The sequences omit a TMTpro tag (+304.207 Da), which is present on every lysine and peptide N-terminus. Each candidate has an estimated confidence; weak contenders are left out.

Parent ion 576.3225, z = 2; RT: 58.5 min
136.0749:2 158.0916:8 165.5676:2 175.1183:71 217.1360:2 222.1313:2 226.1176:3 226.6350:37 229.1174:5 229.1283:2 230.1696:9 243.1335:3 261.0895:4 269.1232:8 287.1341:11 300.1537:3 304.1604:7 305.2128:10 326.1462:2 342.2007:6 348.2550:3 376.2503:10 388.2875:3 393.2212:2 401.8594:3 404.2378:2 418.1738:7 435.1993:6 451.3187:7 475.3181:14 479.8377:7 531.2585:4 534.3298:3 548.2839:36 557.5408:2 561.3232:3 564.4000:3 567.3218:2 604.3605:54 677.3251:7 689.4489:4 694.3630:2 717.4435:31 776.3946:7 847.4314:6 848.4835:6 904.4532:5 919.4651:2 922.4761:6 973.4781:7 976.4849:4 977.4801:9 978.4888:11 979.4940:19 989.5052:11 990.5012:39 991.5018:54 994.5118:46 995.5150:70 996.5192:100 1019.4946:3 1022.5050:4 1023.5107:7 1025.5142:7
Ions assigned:
175.1183	y1
304.1604	y2
435.1993	y3
548.2839	y4
677.3251	y5
776.3946	y6
376.2503	b1
475.3181	b2
604.3605	b3
717.4435	b4
848.4835	b5
158.0916	y1-NH3
287.1341	y2-NH3
418.1738	y3-NH3
531.2585	y4-NH3
348.2550	a1
689.4489	a4
567.3218	p-H2O^2
342.2007	int VEL
305.2128	tag ion
Sequence: AVELMER
Conf.: confident, 99%
Modifications: only the fixed ones; Chemical formula: C43[13C]7H87N11[15N]2O15S; Precursor mass error: -3.2 ppm; Intensity explained: 36%; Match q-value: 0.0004; Source protein: Cytoskeleton-associated protein 5 (Ckap5, A2AGT5); Location: 626-632; Precursor neutral mass: 1150.630 Da; Residues the ladder does not order: none

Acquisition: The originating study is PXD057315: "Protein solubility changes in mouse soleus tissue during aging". This sample is of Mus musculus origin. Recorded for this sample: run type: fraction series; material: soleus muscle; fraction: 54. Protein digestion was performed with trypsin. Spectra were recorded on Orbitrap Exploris 480 using HCD fragmentation.